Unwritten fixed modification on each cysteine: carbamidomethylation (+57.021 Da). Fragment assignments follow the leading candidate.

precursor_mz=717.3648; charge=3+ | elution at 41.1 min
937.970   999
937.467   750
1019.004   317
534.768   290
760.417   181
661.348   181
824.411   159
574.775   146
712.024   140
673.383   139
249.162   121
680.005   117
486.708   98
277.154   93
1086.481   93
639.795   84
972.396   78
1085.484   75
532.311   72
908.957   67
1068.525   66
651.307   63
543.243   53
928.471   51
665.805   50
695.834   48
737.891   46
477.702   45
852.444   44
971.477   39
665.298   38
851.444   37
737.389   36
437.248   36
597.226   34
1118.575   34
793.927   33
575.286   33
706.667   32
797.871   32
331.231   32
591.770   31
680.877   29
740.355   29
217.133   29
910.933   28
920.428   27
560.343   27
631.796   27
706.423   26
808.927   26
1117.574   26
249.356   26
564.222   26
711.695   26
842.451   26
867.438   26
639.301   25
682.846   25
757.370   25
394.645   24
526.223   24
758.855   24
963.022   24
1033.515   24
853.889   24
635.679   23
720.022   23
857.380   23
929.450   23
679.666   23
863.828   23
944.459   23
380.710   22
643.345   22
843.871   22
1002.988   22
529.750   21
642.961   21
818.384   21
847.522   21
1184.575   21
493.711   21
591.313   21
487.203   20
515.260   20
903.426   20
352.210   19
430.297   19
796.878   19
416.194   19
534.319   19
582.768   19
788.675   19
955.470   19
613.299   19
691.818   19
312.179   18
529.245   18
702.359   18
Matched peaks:
331.231,y3 +LAK
430.297,y4 +V
673.383,y6 +NE
760.417,y7 +S
380.710,y7++
437.248,y8++ +L
1117.574,y10 +DE
737.389,y13++ +DKL
793.927,y14++ +L
851.444,y15++ +D
908.957,y16++ +D
937.467,y17++ +G
1019.004,y18++ +Y
679.666,y18+++
277.154,b2 +IY
564.222,b5 +GDD
920.428,b8 +LDK
1033.515,b9 +L
574.775,b10++ +D
639.301,b11++ +E
695.834,b12++ +L
842.451,y15-H2O++
928.471,y17-H2O++
249.162,a2
711.695,precursor-NH3+++
737.891,y13++ iso1
937.970,y17++ iso1
1118.575,y10 iso1
ID: IYGDDLDKLDELSNEVLAK [firm]
Formula: C94H152N22O35; Theoretical neutral mass: 2149.0790 Da; Intensity explained: 53%
Further peaks fit a co-eluting peptide: DENTHFLDLPFYETGQVK/3 at m/z 718.34, with b5 597.226, y6 661.348, y7 824.411, y8 971.477, b8 972.396, y9 1068.525, b9 1085.484

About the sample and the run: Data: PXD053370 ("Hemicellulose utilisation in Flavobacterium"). The sample derives from Flavobacterium sp. F52. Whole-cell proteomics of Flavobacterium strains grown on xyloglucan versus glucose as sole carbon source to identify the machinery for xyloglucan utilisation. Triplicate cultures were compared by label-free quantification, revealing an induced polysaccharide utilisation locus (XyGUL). Cultures harvested at mid-late growth, lysed by boiling in LDS buffer, single SDS-PAGE gel band excised, reduced/alkylated, trypsin digested; nanoLC-ESI-MS/MS on Orbitrap Fusion, 60 min gradient, 25 cm column; MaxQuant LFQ. Sample conditions: strain: DSM2064 (UW101); material: whole cells; medium: minimal A medium with xyloglucan. Digestion of the proteins employed trypsin. For these measurements the instrument was Orbitrap Fusion.